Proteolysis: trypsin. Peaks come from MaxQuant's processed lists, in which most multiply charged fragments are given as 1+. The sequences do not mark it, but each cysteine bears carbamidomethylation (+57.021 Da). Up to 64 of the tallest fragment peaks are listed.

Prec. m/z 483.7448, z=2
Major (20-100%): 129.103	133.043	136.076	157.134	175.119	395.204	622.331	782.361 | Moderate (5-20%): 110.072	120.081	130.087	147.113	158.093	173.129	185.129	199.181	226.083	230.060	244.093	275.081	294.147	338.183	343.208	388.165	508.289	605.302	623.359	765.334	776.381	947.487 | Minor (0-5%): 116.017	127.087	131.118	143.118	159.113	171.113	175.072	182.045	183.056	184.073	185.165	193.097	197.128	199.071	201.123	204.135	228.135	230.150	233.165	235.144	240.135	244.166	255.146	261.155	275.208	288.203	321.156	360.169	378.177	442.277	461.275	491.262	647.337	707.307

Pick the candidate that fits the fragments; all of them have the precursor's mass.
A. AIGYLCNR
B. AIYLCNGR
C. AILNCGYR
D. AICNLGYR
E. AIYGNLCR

Choose D, AICNLGYR. Number of matched b and y ions: 3 for A, 4 for B, 5 for C, 7 for D and 3 for E.

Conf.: very high, 99%
Peaks accounted for: 157.134 is a2+, 782.361 is y6+, 175.119 is y1+, 133.043 is imm C(cam), 395.204 is y3+, 136.076 is imm Y, 622.331 is y5+, 275.081 is int. CN, 508.289 is y4+, 185.129 is b2+, 765.334 is y6-NH3+, 158.093 is y1-NH3+, 605.302 is y5-NH3+, 388.165 is int. ICN, 338.183 is y2+, 143.118 is int. LG-CO, 491.262 is y4-NH3+, 378.177 is y3-NH3+, 171.113 is int. LG, 228.135 is int. NL, 321.156 is y2-NH3+